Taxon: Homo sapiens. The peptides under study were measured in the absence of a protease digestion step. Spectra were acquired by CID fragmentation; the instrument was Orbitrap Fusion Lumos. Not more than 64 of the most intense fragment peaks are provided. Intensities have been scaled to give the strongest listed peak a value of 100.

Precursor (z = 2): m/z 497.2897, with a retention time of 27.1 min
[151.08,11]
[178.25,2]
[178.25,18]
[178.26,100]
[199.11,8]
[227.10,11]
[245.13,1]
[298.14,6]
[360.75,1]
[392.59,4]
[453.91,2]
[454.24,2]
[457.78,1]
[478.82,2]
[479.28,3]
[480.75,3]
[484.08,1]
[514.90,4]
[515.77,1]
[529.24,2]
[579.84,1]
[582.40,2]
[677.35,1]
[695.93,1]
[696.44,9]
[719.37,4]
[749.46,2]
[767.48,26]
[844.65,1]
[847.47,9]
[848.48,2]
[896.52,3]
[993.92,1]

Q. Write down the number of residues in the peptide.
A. 10 residues in total.

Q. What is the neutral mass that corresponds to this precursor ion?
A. 992.565 Da, from (m/z − 1.00728) × 2.

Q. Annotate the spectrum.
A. 582.40 -> y5+; 696.44 -> y7+; 767.48 -> y8+; 896.52 -> y9+; 227.10 -> b2+; 298.14 -> b3+; 719.37 -> b8+; 847.47 -> b9+; 199.11 -> a2+

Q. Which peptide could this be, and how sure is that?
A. PEAGGPPIKK
How sure: 99%

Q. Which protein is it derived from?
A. BPTF-associated chromatin complex component 1 (BACC1, Q8IXM2), residues 124 to 133.

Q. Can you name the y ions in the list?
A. y5, y7, y8 and y9.

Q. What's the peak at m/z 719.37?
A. m/z 719.37 is labelled b8+, which refers to the first 8 residues (PEAGGPPI), charge 1+.